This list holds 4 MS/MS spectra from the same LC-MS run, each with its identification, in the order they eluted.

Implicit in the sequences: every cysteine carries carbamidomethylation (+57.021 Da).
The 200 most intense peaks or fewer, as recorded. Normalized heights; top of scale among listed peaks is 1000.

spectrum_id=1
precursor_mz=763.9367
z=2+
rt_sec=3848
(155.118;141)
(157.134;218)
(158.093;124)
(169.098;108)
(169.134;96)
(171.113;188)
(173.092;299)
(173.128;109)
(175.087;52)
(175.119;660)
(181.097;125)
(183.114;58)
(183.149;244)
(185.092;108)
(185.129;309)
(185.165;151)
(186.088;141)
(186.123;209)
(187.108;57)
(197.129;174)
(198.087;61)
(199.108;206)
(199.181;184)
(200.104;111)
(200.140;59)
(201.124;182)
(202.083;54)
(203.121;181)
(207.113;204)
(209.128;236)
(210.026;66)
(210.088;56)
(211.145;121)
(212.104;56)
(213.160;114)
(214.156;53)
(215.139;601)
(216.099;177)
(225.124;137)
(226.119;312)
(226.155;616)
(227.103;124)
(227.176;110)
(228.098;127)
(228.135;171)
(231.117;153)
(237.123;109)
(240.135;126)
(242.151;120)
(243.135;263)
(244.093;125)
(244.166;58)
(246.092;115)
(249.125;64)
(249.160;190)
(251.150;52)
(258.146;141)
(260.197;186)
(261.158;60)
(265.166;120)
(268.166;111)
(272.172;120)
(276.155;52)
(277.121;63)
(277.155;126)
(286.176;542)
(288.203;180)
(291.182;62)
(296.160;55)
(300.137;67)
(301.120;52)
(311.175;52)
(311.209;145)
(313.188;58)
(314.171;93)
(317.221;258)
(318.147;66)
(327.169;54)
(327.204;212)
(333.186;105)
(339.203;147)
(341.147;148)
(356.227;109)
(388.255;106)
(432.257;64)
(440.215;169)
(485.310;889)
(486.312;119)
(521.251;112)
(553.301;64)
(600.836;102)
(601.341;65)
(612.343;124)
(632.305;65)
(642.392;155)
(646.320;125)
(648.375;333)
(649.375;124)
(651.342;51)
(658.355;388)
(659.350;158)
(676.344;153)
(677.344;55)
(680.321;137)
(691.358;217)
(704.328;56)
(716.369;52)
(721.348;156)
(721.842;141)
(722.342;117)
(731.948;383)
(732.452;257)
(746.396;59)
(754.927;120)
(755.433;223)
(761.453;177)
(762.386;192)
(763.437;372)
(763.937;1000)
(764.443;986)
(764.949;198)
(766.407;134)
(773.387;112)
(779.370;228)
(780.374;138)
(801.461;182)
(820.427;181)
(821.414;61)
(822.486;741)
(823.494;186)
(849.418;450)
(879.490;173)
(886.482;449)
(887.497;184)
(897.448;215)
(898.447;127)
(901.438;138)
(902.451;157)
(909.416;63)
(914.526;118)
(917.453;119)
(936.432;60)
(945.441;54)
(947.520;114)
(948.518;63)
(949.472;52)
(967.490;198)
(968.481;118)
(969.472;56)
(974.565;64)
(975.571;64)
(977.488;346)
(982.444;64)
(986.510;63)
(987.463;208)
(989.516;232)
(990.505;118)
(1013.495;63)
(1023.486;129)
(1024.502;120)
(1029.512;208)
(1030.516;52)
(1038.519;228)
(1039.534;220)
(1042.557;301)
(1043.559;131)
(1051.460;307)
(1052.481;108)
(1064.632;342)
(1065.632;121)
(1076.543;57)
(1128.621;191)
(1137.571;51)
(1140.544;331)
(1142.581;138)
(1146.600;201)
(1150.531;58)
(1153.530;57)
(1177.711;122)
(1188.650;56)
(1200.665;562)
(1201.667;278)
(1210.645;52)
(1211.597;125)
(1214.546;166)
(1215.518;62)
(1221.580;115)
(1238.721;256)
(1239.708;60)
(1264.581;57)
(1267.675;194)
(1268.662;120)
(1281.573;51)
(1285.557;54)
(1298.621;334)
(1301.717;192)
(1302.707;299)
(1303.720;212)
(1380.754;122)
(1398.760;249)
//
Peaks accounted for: y2+ 260.197, y3+ 317.221, y4+ 388.255, y5+ 485.310, y6+ 648.375, y7+ 761.453, y9+ 974.565, y11+ 1200.665, y11++ 600.836, y12+ 1301.717, y13+ 1398.760, b2+ 226.155, b3+ 327.204, b5+ 553.301, b7+ 766.407, b8+ 879.490, b9+ 1042.557, b11+ 1210.645, b12+ 1267.675, b13+ 1380.754, b2-NH3+ 209.128, prec-H2O++ 754.927, prec-NH3++ 755.433, prec++ 763.937, internal-PAG 226.119, internal-AGL 242.151, internal-PTP 296.160, internal-PAGL 339.203, internal-PEN 341.147, internal-PENV 440.215, y5+ isotope 486.312, y11++ isotope 601.341, y6+ isotope 649.375, prec++ isotope 764.443, prec++ 2nd isotope 764.949, y9+ isotope 975.571, b9+ isotope 1043.559, y11+ isotope 1201.667
Putative IDs:
1. KPTPENVIYPAGLK (0.99)
Molecular formula: C71H115N17O20
Mass error: +5.5 ppm
Matched intensity: 28%
Cleavages seen: 11 of 13
Observed mass: 1525.859 Da

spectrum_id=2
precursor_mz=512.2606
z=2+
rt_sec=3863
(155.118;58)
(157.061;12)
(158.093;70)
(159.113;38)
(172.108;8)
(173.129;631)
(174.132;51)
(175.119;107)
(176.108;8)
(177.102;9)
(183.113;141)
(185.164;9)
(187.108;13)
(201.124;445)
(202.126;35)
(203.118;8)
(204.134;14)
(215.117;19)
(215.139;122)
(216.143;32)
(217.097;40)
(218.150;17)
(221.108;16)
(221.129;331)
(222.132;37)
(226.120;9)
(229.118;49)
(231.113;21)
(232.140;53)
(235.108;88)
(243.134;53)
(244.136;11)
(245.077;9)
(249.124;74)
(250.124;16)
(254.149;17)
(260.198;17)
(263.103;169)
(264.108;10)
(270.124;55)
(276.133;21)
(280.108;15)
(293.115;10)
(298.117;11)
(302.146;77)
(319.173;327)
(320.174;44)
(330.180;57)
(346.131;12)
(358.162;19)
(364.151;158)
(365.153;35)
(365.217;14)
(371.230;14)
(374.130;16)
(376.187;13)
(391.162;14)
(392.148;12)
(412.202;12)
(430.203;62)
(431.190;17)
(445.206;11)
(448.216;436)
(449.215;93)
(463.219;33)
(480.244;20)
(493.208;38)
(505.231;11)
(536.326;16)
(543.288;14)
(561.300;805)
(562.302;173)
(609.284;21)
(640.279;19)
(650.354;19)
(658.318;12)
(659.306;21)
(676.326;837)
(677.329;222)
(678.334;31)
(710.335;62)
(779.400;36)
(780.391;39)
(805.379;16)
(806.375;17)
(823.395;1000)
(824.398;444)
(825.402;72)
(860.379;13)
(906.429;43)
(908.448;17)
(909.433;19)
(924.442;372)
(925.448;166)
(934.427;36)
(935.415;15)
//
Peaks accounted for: y1+ 175.119, y2+ 232.140, y3+ 319.173, y4+ 448.216, y5+ 561.300, y6+ 676.326, y7+ 823.395, y7++ 412.202, y8+ 924.442, b2+ 201.124, b4+ 463.219, y1-NH3+ 158.093, y2-NH3+ 215.117, y3-NH3+ 302.146, y4-H2O+ 430.203, y4-NH3+ 431.190, y5-H2O+ 543.288, y6-H2O+ 658.318, y6-NH3+ 659.306, y7-H2O+ 805.379, y7-NH3+ 806.375, y8-H2O+ 906.429, b2-H2O+ 183.113, b3-H2O+ 330.180, b4-H2O+ 445.206, a2+ 173.129, internal-IE-CO 215.139, internal-TF-CO 221.129, internal-DI 229.118, internal-TF-H2O 231.113, internal-FD-CO 235.108, internal-IE 243.134, internal-TF 249.124, internal-FD 263.103, internal-DIE 358.162, internal-TFD 364.151, internal-FDI 376.187, internal-FDIE 505.231, a2+ isotope 174.132, b2+ isotope 202.126, internal-IE-CO isotope 216.143, internal-TF-CO isotope 222.132, internal-IE isotope 244.136, internal-FD isotope 264.108, y3+ isotope 320.174, internal-TFD isotope 365.153, y4+ isotope 449.215, y5+ isotope 562.302, y6+ isotope 677.329, y6+ 2nd isotope 678.334, y7+ isotope 824.398, y7+ 2nd isotope 825.402, y8+ isotope 925.448
Putative IDs:
1. VTFDIESGR (0.99)
Molecular formula: C44H70N12O16
Mass error: +3.3 ppm
Matched intensity: 90%
Cleavages seen: 8 of 8
Observed mass: 1022.507 Da

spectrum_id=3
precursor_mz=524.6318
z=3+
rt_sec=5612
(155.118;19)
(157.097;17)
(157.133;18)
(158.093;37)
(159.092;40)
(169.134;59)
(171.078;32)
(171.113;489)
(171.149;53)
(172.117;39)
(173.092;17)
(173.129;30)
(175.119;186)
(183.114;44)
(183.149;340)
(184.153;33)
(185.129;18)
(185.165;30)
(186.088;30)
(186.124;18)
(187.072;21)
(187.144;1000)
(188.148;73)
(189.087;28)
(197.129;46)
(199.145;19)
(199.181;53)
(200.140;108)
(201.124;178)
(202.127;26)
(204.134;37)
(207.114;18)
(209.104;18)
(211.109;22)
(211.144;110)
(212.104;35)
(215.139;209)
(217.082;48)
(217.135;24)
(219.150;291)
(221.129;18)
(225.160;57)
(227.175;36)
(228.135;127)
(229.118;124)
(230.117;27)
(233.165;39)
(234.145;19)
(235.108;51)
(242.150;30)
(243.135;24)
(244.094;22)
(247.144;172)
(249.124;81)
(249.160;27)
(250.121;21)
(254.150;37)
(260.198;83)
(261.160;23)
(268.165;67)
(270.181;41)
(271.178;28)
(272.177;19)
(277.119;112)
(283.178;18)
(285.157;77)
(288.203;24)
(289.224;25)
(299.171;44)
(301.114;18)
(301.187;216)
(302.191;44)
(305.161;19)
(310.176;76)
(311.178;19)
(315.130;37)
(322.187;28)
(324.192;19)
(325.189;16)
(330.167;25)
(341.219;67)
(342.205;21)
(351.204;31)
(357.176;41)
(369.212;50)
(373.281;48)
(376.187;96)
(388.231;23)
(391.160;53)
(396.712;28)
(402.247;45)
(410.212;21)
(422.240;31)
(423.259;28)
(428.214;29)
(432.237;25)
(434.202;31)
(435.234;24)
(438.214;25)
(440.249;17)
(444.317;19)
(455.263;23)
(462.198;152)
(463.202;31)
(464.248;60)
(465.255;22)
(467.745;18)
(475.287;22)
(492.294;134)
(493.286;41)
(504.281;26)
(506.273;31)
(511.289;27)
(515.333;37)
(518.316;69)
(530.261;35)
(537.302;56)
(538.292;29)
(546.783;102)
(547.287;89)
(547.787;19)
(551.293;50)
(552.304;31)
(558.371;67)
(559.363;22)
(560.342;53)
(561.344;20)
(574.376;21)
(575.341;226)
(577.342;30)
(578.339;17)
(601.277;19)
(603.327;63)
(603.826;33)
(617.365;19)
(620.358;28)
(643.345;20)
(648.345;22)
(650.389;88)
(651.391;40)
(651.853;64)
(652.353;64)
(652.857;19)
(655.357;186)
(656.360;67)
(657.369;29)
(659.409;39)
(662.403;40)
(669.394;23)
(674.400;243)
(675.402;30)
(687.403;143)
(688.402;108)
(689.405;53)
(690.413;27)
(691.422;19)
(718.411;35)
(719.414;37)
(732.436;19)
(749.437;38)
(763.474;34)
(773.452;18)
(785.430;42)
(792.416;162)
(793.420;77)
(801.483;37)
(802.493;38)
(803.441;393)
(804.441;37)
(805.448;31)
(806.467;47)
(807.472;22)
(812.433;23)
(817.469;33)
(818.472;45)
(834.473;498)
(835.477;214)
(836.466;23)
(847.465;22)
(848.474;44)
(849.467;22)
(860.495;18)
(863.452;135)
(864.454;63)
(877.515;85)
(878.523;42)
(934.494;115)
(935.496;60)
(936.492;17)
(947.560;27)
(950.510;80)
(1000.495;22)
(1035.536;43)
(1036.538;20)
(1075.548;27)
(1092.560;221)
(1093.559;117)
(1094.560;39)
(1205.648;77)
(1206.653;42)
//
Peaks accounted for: y1+ 175.119, y2+ 288.203, y4+ 492.294, y5+ 655.357, y6+ 792.416, y6++ 396.712, y7+ 863.452, y8+ 934.494, y8++ 467.745, y9+ 1035.536, y10+ 1092.560, y10++ 546.783, y11+ 1205.648, y11++ 603.327, y12++ 651.853, b2+ 171.113, b3+ 270.181, y1-NH3+ 158.093, y2-NH3+ 271.178, y12-NH3++ 643.345, internal-AVP 268.165, internal-PLGT 369.212, internal-PLGTA 440.249, internal-PLGTAA 511.289, b2+ isotope 172.117, y10++ isotope 547.287, y10++ 2nd isotope 547.787, y11++ isotope 603.826, y12++ isotope 652.353, y12++ 2nd isotope 652.857, y5+ isotope 656.360, y5+ 2nd isotope 657.369, y6+ isotope 793.420, y7+ isotope 864.454, y8+ isotope 935.496, y8+ 2nd isotope 936.492, y9+ isotope 1036.538, y10+ isotope 1093.559, y10+ 2nd isotope 1094.560, y11+ isotope 1206.653
Putative IDs:
1. VAVPLGTAAHYGFLR (0.99)
Molecular formula: C74H114N20O18
Mass error: +7.4 ppm
Matched intensity: 24%
Cleavages seen: 12 of 14
Observed mass: 1570.874 Da

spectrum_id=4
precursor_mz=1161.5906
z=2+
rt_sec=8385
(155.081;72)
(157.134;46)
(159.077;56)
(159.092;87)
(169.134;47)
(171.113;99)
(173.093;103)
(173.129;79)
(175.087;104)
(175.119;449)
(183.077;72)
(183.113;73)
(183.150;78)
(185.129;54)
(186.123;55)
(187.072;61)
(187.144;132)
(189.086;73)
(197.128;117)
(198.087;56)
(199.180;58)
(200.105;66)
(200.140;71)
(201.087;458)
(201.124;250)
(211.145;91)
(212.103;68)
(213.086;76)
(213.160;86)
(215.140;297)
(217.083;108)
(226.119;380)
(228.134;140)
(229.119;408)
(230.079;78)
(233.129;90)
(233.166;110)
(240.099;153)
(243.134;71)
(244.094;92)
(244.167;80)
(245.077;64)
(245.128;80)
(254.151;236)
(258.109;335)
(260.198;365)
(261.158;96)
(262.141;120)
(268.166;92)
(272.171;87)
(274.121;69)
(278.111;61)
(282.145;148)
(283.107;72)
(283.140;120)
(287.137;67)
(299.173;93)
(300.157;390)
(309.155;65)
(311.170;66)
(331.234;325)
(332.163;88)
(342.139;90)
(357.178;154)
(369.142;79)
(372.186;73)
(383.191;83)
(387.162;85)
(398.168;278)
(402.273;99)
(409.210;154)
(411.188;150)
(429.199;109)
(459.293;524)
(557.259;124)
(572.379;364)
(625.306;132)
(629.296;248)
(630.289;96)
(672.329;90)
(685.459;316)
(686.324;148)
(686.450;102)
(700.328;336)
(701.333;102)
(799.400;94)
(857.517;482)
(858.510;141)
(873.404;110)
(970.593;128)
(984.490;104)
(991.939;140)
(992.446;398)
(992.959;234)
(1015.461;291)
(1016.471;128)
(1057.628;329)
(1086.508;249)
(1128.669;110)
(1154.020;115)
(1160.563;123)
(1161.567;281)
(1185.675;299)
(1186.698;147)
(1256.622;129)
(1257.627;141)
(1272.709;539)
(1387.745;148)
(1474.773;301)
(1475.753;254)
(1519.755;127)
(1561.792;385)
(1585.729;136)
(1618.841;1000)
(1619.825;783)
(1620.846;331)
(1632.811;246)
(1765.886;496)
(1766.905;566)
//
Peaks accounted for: y2+ 260.198, y3+ 331.234, y4+ 402.273, y5+ 459.293, y6+ 572.379, y7+ 685.459, y9+ 857.517, y10+ 970.593, y11+ 1057.628, y12+ 1128.669, y13+ 1185.675, y14+ 1272.709, y15+ 1387.745, y16+ 1474.773, y17+ 1561.792, y18+ 1618.841, y19+ 1765.886, b2+ 201.087, b3+ 300.157, b4+ 429.199, b5+ 557.259, b2-H2O+ 183.077, b3-H2O+ 282.145, b4-H2O+ 411.188, b6-H2O+ 686.324, a2+ 173.093, internal-AL-CO 157.134, internal-AS 159.077, internal-AV 171.113, internal-SL-CO 173.129, internal-SL-H2O 183.113, internal-AL 185.129, internal-GAA 200.105, internal-SL 201.124, internal-VE 229.119, internal-EQ-H2O 240.099, internal-EQ 258.109, internal-VEQ 357.178
Putative IDs:
1. EAVEQFGSSDSGASLGDILGAALK (0.99)
Molecular formula: C99H160N26O38
Mass error: +12.0 ppm
Matched intensity: 45%
Cleavages seen: 20 of 23
Observed mass: 2321.167 Da

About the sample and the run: The sample was digested using trypsin. The experiment used Q Exactive as its mass spectrometer.